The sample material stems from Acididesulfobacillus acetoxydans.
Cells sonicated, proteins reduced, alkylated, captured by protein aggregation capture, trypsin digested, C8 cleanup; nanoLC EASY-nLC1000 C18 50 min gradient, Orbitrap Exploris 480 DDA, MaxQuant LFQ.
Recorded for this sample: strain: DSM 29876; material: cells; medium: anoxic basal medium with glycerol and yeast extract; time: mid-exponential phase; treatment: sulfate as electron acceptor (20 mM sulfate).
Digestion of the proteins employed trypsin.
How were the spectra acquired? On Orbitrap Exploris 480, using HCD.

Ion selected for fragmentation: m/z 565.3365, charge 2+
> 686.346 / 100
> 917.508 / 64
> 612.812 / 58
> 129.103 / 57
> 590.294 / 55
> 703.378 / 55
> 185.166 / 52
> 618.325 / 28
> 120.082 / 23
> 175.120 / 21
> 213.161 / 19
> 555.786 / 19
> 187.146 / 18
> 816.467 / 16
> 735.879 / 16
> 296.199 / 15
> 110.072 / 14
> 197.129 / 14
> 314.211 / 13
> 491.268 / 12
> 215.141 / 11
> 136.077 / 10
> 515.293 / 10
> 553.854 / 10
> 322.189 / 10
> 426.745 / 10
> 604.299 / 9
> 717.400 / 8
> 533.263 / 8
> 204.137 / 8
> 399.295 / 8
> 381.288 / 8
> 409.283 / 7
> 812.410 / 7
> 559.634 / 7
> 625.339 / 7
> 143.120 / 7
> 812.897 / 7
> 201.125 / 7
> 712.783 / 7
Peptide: IVTLIGSNGAGK - 60%; alternatively IVTLLGSNGAGK - 35%
Ion assignments, assuming the first: 686.35 is y8-NH3 | 917.51 is y10 | 129.10 is y1-H2O | 590.29 is y7 | 703.38 is y8 | 185.17 is a2 | 213.16 is b2 | 187.15 is internal TL-CO | 816.47 is y9 | 296.20 is b3-H2O | 197.13 is internal TL-H2O | 314.21 is b3 | 215.14 is internal TL | 533.26 is y6 | 204.14 is y2 | 409.28 is b4-H2O | 201.13 is internal VT